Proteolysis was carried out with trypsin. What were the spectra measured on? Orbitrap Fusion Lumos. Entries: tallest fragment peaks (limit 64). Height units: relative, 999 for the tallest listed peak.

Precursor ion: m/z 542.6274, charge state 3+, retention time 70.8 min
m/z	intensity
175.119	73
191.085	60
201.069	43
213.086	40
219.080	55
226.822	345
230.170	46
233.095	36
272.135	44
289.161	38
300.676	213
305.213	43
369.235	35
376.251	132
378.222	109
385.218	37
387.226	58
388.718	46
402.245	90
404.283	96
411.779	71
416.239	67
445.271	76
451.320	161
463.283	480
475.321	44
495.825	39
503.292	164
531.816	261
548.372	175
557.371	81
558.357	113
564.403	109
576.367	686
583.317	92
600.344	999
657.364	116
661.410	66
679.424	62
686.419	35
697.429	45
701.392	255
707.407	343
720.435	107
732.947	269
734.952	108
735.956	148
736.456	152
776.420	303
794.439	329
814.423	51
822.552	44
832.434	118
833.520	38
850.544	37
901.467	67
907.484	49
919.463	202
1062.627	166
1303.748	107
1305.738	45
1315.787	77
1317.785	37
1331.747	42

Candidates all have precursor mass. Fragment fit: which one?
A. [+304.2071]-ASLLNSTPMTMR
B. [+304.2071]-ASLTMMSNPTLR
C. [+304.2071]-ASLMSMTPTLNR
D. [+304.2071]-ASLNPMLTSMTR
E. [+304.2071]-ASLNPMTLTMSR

C, namely [+304.2071]-ASLMSMTPTLNR.

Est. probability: 0.99
Peaks accounted for: 175.12 [y1]; 289.16 [y2]; 402.25 [y3]; 503.29 [y4]; 600.34 [y5]; 300.68 [y5++]; 701.39 [y6]; 832.43 [y7]; 919.46 [y8]; 376.25 [b1]; 463.28 [b2]; 576.37 [b3]; 707.41 [b4]; 794.44 [b5]; 272.14 [y2-NH3]; 385.22 [y3-NH3]; 583.32 [y5-NH3]; 814.42 [y7-H2O]; 445.27 [b2-H2O]; 558.36 [b3-H2O]; 548.37 [a3]; 191.09 [int. MS-CO]; 201.07 [int. MS-H2O]; 219.08 [int. MS]; 233.10 [int. MT]; 305.21 [cleaved tag]